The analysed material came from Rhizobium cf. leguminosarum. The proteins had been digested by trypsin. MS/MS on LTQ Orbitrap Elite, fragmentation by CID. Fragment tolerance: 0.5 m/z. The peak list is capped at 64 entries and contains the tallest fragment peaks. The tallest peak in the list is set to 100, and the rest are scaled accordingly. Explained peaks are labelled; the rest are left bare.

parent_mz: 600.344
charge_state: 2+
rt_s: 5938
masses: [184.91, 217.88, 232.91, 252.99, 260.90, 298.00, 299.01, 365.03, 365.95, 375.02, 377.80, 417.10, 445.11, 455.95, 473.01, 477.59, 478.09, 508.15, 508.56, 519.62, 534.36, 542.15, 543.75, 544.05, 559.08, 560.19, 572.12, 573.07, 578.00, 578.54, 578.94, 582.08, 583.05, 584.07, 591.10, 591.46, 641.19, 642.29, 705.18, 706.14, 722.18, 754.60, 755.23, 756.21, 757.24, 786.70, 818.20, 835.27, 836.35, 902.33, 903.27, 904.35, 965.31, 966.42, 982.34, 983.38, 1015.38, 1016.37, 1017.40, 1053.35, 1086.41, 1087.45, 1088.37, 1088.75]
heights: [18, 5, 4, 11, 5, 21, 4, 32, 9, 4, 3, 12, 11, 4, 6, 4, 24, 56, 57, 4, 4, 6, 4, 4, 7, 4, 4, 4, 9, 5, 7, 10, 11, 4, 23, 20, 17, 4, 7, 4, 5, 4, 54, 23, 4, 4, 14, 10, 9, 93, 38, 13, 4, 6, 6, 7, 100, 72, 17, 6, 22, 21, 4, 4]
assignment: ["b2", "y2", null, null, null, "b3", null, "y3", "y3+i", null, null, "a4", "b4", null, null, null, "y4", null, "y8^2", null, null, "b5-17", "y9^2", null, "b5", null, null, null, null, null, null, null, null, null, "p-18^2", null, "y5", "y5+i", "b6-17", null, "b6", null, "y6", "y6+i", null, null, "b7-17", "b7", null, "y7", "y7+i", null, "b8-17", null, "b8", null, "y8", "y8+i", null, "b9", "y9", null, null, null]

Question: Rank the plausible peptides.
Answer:
1. IALFNYLFAK, 99%

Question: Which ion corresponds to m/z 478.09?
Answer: m/z 478.09 is identified as y4, representing the last 4 residues (LFAK), charge 1+.

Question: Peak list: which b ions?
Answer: b2, b3, b4, b5, b6, b7, b8 and b9.

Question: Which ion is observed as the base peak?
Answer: The peak at m/z 1015.38 is the ion y8, which here means the last 8 residues (LFNYLFAK), charge 1+.